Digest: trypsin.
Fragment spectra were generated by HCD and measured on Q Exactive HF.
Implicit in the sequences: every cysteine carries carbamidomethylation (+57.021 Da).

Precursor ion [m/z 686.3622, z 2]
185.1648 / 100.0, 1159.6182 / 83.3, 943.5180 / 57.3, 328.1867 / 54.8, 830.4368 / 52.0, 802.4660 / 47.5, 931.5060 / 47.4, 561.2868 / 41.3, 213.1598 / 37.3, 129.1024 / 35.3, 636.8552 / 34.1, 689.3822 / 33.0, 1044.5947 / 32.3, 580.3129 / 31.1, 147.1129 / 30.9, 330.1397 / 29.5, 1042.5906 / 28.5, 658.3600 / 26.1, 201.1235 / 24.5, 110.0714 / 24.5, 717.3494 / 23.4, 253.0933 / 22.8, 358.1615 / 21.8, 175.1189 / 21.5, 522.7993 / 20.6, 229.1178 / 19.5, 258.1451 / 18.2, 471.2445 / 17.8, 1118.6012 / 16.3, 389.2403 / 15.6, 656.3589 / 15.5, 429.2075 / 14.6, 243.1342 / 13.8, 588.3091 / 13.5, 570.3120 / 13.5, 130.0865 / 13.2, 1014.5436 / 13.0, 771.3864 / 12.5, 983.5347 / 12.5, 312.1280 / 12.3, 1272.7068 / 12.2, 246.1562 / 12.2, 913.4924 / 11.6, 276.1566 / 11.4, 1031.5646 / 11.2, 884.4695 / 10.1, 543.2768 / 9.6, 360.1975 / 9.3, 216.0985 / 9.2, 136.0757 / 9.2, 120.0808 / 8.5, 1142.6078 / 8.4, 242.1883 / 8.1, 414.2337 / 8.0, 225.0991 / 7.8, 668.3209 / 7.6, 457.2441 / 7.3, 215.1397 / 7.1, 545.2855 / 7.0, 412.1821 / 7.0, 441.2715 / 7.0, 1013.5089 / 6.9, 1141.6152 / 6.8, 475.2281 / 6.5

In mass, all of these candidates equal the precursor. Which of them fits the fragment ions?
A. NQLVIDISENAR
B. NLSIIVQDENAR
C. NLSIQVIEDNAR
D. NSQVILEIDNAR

Answer: D
Tally of matched b and y ions: 3 for A, 3 for B, 5 for C and 11 for D.

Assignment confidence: high
Fragment assignments: 175.1189 -> y1, 246.1562 -> y2, 360.1975 -> y3, 475.2281 -> y4, 588.3091 -> y5, 717.3494 -> y6, 830.4368 -> y7, 943.5180 -> y8, 1042.5906 -> y9, 330.1397 -> b3, 429.2075 -> b4, 312.1280 -> b3-H2O, 412.1821 -> b4-NH3, 358.1615 -> int(EID), 471.2445 -> int(LEID)